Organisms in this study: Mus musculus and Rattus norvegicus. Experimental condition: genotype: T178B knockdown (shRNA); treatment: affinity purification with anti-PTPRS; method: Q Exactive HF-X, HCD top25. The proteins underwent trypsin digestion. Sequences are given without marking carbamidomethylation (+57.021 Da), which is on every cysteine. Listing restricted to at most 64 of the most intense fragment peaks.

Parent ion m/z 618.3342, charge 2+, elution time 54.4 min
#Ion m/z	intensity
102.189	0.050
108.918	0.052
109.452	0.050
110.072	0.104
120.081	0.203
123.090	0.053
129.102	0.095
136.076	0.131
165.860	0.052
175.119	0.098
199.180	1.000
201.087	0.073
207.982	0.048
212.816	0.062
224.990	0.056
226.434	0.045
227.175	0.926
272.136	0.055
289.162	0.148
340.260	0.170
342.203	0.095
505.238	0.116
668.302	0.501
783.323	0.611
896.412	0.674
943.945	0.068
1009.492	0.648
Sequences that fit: {"LLIIDYSENR": "firm"}
Precursor error: -1.5 ppm; Share of listed intensity explained: 84%; Backbone bonds with an ion: 7 of 9; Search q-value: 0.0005; Neutral mass: 1234.654 Da; Stretches of unproven order: S7-E8
Ions assigned:
199.180 → a2
227.175 → b2
896.412 → y7
1009.492 → y8
783.323 → y6
668.302 → y5
340.260 → b3
289.162 → y2
136.076 → Imm-Y
505.238 → y4
175.119 → y1
342.203 → internal-IID
272.136 → y2-NH3